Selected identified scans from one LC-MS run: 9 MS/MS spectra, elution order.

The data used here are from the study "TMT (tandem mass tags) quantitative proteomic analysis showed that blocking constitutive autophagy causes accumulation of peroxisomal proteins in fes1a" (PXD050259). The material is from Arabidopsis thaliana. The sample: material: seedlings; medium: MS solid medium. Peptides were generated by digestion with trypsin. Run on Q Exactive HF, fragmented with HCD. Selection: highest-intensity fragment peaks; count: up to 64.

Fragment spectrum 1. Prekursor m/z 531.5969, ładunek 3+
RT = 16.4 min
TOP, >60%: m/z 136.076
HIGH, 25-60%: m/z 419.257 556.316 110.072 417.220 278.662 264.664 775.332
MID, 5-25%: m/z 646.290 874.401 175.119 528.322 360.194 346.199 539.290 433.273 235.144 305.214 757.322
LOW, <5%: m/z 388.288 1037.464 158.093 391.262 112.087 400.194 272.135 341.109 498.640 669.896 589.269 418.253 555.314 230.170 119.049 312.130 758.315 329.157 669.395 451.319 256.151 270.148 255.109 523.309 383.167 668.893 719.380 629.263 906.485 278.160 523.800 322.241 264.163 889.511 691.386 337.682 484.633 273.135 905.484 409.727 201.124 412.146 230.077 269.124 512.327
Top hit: [+304.2071]-NHYVEGGDAGNR - 99%
Annotated peaks: [(136.076, "imm Y"), (419.257, "b1"), (556.316, "b2"), (110.072, "imm H"), (417.220, "y4"), (278.662, "b2(2+)"), (775.332, "y8"), (646.290, "y7"), (874.401, "y9"), (175.119, "y1"), (528.322, "a2"), (360.194, "b3(2+)"), (539.290, "b2-NH3"), (305.214, "whole tag"), (757.322, "y8-H2O"), (1037.464, "y10"), (158.093, "y1-NH3"), (391.262, "a1"), (112.087, "imm R-NH3"), (400.194, "y4-NH3"), (272.135, "y2-NH3"), (589.269, "y6"), (329.157, "y3-NH3"), (270.148, "b2-NH3(2+)"), (719.380, "b3"), (629.263, "y7-NH3"), (691.386, "a3"), (409.727, "b4(2+)"), (230.077, "internal-GGD")]

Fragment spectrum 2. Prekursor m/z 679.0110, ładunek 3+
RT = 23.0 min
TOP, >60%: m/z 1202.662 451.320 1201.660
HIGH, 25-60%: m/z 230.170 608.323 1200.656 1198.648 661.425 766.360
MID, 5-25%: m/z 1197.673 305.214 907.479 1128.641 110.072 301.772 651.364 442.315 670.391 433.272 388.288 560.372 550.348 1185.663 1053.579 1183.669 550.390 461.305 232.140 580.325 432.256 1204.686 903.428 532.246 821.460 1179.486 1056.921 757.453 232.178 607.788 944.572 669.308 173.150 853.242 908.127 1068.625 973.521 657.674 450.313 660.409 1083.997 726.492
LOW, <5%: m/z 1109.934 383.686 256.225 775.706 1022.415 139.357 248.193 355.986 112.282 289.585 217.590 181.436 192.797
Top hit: [+304.2071]-GVVM[+15.9949]NPVDHPHGGGEGR - 90%
Annotated peaks: [(766.360, "y8"), (305.214, "whole tag"), (110.072, "imm H"), (560.372, "b3"), (461.305, "b2"), (232.140, "y2"), (903.428, "y9"), (532.246, "y6"), (821.460, "b5"), (757.453, "b5-CH4SO"), (607.788, "y12(2+)"), (669.308, "y7"), (657.674, "parent-CH4SO(3+)"), (383.686, "y8(2+)")]

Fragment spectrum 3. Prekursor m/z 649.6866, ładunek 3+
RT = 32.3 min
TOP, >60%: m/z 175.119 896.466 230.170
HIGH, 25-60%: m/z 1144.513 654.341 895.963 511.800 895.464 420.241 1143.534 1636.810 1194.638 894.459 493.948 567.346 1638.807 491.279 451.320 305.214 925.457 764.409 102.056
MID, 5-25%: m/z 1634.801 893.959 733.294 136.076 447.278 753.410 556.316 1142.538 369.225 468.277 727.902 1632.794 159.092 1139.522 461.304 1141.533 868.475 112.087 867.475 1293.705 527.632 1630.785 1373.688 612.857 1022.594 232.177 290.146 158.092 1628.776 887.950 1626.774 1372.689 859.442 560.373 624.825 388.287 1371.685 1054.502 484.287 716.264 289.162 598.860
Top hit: [+304.2071]-DAYVGDEAQSK[+304.2071]R - 99%
Annotated peaks: [(175.119, "y1"), (654.341, "b3"), (511.800, "y6(2+)"), (420.241, "b1"), (1194.638, "y8"), (491.279, "b2"), (305.214, "whole tag"), (925.457, "b6"), (764.409, "y11(2+)"), (102.056, "imm E"), (136.076, "imm Y"), (447.278, "y5(2+)"), (753.410, "b4"), (112.087, "imm R-NH3"), (1293.705, "y9"), (1022.594, "y6"), (158.092, "y1-NH3"), (1054.502, "b7")]

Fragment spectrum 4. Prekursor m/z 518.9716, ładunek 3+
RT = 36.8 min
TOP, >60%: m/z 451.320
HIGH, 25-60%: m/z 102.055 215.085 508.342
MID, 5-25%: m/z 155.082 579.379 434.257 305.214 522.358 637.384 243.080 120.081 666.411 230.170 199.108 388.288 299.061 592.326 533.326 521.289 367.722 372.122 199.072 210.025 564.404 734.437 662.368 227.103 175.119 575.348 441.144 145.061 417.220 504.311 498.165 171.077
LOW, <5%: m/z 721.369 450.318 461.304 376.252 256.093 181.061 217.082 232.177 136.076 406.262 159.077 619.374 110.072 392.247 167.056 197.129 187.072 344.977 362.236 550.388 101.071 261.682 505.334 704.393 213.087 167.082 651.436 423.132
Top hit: [+304.2071]-AQAETGEIK[+304.2071] - 99%
Annotated peaks: [(451.320, "y1"), (102.055, "imm E"), (305.214, "whole tag"), (564.404, "y2"), (575.348, "b3"), (504.311, "b2"), (376.252, "b1"), (101.071, "imm Q"), (704.393, "b4")]

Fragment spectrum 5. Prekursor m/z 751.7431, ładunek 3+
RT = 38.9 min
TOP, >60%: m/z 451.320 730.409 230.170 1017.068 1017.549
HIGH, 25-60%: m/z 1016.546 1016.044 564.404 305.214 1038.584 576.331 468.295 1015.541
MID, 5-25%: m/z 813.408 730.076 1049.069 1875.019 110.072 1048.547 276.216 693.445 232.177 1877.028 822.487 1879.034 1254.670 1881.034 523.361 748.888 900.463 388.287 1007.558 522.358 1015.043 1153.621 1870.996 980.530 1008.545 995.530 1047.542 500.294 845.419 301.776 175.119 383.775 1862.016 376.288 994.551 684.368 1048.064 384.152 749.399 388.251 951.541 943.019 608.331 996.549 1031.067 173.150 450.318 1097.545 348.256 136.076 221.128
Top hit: [+304.2071]-M[+15.9949]K[+304.2071]DTDSEEELK[+304.2071] - 99%
Annotated peaks: [(451.320, "y1"), (730.409, "parent-CH4SO(3+)"), (564.404, "y2"), (305.214, "whole tag"), (1038.584, "y6"), (693.445, "y3"), (822.487, "y4"), (500.294, "b3(2+)"), (845.419, "b9(2+)"), (951.541, "y5"), (608.331, "b5(2+)")]

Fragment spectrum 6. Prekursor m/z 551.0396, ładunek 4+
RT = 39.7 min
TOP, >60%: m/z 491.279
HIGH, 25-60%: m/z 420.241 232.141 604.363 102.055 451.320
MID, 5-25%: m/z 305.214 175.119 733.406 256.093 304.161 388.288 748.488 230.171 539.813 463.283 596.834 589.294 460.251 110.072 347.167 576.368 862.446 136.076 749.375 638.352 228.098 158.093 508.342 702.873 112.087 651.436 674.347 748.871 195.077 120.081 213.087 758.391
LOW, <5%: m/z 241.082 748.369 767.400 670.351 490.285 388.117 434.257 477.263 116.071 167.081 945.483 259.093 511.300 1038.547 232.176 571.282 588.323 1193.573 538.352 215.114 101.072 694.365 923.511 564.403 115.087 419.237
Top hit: [+304.2071]-DAIEEM[+15.9949]NGK[+304.2071]ELDGR - 99%
Annotated peaks: [(491.279, "b2"), (420.241, "b1"), (232.141, "y2"), (604.363, "b3"), (102.055, "imm E"), (305.214, "whole tag"), (175.119, "y1"), (733.406, "b4"), (539.813, "y7(2+)"), (463.283, "a2"), (596.834, "y8(2+)"), (589.294, "y5"), (460.251, "y4"), (347.167, "y3"), (576.368, "a3"), (862.446, "b5"), (638.352, "y9-CH4SO(2+)"), (158.093, "y1-NH3"), (112.087, "imm R-NH3"), (241.082, "internal-EE-H2O"), (670.351, "y9(2+)"), (945.483, "b6-CH4SO"), (259.093, "internal-EE"), (511.300, "y6(2+)"), (571.282, "y5-H2O"), (588.323, "y8-NH3(2+)"), (215.114, "y2-NH3")]

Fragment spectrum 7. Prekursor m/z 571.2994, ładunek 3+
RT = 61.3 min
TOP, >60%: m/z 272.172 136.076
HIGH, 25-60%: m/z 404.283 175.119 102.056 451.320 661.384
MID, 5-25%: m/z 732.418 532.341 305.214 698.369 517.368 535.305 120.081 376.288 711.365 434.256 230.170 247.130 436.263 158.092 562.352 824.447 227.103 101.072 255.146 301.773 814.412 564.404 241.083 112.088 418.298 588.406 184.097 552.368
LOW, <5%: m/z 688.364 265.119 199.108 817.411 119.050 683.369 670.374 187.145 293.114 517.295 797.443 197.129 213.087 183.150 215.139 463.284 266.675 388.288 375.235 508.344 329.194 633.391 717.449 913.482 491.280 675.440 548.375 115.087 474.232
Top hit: [+304.2071]-VQEAYETLSDPR - 99%
Annotated peaks: [(272.172, "y2"), (136.076, "imm Y"), (404.283, "b1"), (175.119, "y1"), (102.056, "imm E"), (661.384, "b3"), (732.418, "b4"), (532.341, "b2"), (305.214, "whole tag"), (376.288, "a1"), (158.092, "y1-NH3"), (101.072, "imm Q"), (255.146, "y2-NH3"), (112.088, "imm R-NH3"), (688.364, "y6"), (265.119, "internal-YE-CO"), (817.411, "y7"), (187.145, "internal-TL-CO"), (293.114, "internal-YE"), (197.129, "internal-TL-H2O"), (213.087, "internal-DP"), (215.139, "internal-TL"), (633.391, "a3"), (474.232, "y4")]

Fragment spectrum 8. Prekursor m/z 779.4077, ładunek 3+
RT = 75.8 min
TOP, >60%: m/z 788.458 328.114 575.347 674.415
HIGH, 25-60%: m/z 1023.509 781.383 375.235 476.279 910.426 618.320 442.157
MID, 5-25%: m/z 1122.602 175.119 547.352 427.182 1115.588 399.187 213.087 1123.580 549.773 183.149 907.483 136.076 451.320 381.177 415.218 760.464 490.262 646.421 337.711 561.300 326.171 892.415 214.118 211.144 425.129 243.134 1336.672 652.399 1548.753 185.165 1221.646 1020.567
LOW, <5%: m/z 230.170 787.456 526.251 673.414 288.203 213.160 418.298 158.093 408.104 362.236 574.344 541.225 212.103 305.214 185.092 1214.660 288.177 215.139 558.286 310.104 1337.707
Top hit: [+304.2071]-GNVVNPDDVVLEYGADSLR - 99%
Annotated peaks: [(788.458, "b5"), (328.114, "internal-PDD"), (575.347, "b3"), (674.415, "b4"), (1023.509, "y9"), (781.383, "y7"), (375.235, "y3"), (476.279, "b2"), (910.426, "y8"), (618.320, "y6"), (442.157, "internal-NPDD"), (175.119, "y1"), (547.352, "a3"), (427.182, "internal-PDDV"), (213.087, "internal-PD"), (136.076, "imm Y"), (760.464, "a5"), (490.262, "y4"), (646.421, "a4"), (561.300, "y5"), (892.415, "y8-H2O"), (214.118, "internal-NV"), (243.134, "internal-LE"), (1336.672, "y12"), (1548.753, "y14"), (185.165, "internal-VL-CO"), (1221.646, "y11"), (526.251, "internal-PDDVV"), (288.203, "y2"), (213.160, "internal-VL"), (158.093, "y1-NH3"), (362.236, "b1"), (212.103, "internal-NP"), (305.214, "whole tag"), (185.092, "internal-PD-CO"), (215.139, "internal-LE-CO")]

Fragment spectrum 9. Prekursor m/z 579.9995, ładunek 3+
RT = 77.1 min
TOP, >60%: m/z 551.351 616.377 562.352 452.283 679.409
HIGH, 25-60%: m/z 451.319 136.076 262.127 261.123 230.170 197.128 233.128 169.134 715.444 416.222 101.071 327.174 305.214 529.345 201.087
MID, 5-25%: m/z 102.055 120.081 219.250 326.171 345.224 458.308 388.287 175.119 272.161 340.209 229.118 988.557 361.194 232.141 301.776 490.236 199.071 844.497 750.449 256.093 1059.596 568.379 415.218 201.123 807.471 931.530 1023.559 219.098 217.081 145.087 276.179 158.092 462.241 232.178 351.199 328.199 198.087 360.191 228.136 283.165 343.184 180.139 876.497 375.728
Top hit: [+304.2071]-FVQAGSEVSALLGR - 99%
Annotated peaks: [(551.351, "b2"), (616.377, "y6"), (452.283, "b1"), (679.409, "b3"), (715.444, "y7"), (101.071, "imm Q"), (305.214, "whole tag"), (529.345, "y5"), (102.055, "imm E"), (120.081, "imm F"), (345.224, "y3"), (458.308, "y4"), (175.119, "y1"), (272.161, "internal-SAL"), (988.557, "y10"), (232.141, "y2"), (844.497, "y8"), (750.449, "b4"), (1059.596, "y11"), (807.471, "b5"), (931.530, "y9"), (1023.559, "b7"), (158.092, "y1-NH3"), (328.199, "y3-NH3"), (876.497, "b6-H2O")]